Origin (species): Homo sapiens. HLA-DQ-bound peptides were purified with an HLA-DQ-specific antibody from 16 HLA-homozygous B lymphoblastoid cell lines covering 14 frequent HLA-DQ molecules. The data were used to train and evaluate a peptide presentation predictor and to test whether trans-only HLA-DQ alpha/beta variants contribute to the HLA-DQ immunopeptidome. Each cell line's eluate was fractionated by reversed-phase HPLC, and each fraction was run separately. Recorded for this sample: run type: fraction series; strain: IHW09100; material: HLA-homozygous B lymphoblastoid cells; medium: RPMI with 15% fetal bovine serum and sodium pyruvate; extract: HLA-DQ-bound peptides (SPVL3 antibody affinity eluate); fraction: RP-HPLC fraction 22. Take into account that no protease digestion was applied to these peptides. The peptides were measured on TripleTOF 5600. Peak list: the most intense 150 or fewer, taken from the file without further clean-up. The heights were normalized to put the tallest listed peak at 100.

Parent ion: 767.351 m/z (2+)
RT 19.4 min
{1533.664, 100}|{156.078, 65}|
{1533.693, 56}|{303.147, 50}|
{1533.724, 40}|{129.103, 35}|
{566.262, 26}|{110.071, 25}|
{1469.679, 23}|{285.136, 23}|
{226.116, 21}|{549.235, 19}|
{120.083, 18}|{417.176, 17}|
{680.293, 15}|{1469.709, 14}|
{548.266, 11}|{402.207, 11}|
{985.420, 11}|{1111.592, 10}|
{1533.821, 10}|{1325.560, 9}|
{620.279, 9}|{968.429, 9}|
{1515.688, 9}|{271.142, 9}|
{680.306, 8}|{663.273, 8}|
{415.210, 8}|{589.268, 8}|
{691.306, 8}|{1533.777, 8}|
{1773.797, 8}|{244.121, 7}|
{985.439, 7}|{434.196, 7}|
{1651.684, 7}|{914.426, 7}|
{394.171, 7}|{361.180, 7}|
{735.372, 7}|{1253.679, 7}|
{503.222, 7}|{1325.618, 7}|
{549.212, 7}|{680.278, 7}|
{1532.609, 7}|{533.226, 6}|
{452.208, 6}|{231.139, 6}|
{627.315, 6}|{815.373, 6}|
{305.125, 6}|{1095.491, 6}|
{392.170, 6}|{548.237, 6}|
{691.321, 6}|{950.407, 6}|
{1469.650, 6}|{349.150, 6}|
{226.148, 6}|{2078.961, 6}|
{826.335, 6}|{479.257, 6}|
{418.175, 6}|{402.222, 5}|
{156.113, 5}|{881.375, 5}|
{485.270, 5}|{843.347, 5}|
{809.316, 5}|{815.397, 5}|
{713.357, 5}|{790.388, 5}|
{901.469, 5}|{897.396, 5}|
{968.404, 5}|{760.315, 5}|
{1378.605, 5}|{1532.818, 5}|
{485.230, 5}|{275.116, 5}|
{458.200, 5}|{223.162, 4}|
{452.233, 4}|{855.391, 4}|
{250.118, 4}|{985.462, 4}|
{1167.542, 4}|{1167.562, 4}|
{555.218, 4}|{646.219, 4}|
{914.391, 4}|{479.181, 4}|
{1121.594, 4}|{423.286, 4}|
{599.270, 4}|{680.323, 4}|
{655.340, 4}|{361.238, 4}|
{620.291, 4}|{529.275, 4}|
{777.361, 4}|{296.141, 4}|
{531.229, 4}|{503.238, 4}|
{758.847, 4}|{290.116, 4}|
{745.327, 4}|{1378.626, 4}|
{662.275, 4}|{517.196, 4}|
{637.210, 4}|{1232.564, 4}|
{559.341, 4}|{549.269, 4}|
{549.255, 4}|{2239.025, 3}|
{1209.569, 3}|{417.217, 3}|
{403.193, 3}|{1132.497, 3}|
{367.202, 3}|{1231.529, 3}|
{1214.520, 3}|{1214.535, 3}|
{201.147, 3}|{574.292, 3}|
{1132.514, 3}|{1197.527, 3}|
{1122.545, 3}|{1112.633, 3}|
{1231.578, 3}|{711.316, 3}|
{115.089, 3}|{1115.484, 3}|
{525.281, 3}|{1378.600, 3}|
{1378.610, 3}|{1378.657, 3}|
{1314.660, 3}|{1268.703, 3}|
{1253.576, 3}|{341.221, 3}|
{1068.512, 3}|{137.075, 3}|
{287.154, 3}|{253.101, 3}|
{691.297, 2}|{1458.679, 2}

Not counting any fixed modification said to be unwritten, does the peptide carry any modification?
Yes, it is modified: cyclisation to pyroglutamate on the N-terminus and oxidation on M10.

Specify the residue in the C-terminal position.
H (histidine).

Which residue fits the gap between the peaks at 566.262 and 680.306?
The step is 114.044; asparagine (N) has residue mass 114.043 and matches it.

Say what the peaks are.
y1 156.078
y2 303.147
y3 402.207
y4 549.235
y5 620.291
y6 691.321
y8 968.429
y11 1325.618
b4 452.208
b5 566.262
b6 680.306
b7 843.347
b8 914.391
b9 985.439
b10 1132.497
b11 1231.529
b12 1378.605
y2-H2O 285.136
y7-CH4SO 790.388
y9-NH3++ 533.226
b4-H2O 434.196
b5-H2O 548.237
b6-H2O 662.275
b6-NH3 663.273
b7-NH3 826.335
b8-NH3 897.396
b9-NH3 968.404
b10-NH3 1115.484
b11-CH4SO 1167.542
b11-NH3 1214.520
a7 815.373
precursor-NH3++ 758.847
precursor 1533.664
AAM(ox) internal 290.116
NYA internal 349.150
immonium H 110.071
immonium F 120.083

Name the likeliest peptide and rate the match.
(pyro)-QPDKNNYAAM(ox)VFH
Match confidence: high